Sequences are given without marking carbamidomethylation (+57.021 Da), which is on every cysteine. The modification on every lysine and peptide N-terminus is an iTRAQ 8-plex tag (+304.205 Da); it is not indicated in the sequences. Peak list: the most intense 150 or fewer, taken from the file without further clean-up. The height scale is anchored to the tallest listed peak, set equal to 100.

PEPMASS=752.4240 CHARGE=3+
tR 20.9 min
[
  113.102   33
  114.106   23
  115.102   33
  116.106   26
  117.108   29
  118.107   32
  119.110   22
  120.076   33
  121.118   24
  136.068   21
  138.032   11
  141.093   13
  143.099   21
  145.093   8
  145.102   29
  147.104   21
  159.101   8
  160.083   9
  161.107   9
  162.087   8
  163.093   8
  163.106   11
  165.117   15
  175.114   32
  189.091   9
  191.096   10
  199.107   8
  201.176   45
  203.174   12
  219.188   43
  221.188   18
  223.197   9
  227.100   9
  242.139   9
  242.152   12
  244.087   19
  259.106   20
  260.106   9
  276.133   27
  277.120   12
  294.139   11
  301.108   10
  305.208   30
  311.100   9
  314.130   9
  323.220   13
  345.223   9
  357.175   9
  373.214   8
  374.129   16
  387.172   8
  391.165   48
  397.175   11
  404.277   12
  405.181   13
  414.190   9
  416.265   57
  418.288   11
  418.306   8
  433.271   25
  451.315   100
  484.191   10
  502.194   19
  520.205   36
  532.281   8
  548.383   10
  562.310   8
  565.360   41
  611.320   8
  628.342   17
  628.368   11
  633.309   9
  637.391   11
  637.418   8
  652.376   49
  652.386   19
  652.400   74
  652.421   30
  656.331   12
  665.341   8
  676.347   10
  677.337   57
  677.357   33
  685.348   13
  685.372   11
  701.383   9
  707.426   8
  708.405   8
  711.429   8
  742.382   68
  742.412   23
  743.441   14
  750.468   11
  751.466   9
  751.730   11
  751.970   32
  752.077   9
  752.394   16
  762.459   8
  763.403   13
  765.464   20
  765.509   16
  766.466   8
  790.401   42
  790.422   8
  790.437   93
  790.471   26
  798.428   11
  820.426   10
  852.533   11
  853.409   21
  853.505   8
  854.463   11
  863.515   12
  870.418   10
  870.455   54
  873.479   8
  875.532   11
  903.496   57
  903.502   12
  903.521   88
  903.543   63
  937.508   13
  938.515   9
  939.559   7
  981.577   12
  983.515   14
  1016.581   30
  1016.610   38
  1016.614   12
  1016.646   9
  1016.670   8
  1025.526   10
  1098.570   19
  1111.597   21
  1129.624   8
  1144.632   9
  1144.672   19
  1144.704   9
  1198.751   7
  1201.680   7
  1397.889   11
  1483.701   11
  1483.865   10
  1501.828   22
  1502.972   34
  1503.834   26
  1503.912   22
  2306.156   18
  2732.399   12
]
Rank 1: QEDLILQGDSSISNK, probability 99%
Modified residues: only the fixed ones; Formula: C82[13C]14H163N25[15N]2O34; Observed mass: 2254.250 Da; Specificity: one end was not made by the enzyme
Fragment ions:
- 451.315: y1+
- 565.360: y2+
- 652.400: y3+
- 765.464: y4+
- 1111.597: y8+
- 433.271: b1+
- 562.310: b2+
- 677.337: b3+
- 790.437: b4+
- 903.502: b5+
- 1016.581: b6+
- 1144.672: b7+
- 1201.680: b8+
- 611.320: y9-H2O++
- 113.102: reporter ion
- 114.106: reporter ion
- 115.102: reporter ion
- 116.106: reporter ion
- 117.108: reporter ion
- 118.107: reporter ion
- 119.110: reporter ion
- 121.118: reporter ion
- 766.466: y4+ isotope

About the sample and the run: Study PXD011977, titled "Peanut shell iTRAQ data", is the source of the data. The analysed material came from Arachis hypogaea. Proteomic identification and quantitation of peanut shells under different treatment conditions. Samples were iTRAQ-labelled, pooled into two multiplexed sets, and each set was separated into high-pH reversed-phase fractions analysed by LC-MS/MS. Conditions of this sample: run type: fraction series; material: shell; extract: high-pH reversed-phase peptide fraction; itraq channels: mixed treatment conditions. Digestion protease: trypsin. MS/MS acquired on TripleTOF 5600.